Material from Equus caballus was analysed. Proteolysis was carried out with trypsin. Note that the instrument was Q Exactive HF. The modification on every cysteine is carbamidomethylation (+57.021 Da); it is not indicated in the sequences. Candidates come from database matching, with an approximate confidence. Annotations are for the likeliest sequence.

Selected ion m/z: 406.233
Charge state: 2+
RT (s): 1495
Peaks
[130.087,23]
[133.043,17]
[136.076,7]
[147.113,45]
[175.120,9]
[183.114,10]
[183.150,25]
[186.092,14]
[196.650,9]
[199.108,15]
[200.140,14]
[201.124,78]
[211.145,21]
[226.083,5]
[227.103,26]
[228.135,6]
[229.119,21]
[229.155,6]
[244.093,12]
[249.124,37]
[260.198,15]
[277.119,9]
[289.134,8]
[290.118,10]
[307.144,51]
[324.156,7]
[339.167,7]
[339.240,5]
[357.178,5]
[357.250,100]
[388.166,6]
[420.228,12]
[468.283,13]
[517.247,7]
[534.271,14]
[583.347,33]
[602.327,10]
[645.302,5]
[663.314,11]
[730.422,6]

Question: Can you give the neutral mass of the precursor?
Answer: 810.451 Da, which is the difference m/z − 1.00728 multiplied by 2.

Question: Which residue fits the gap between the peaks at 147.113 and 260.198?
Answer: That is a gap of 113.085, so it matches leucine or isoleucine (L/I) (residue mass 113.084).

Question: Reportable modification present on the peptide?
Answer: No reportable modification.

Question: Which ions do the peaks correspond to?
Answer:
* 130.087 = y1-NH3
* 147.113 = y1
* 183.150 = PL-CO internal
* 199.108 = EP-CO internal
* 201.124 = a2
* 211.145 = PL internal
* 227.103 = EP internal
* 229.119 = b2
* 260.198 = y2
* 324.156 = PEP internal
* 339.240 = y3-H2O
* 357.250 = y3
* 468.283 = y4-H2O
* 583.347 = y5

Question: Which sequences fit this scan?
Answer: VEPEPLK, highly likely, 95%

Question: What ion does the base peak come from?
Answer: The m/z 357.250 peak is y3, meaning the last 3 residues (PLK), charge 1+.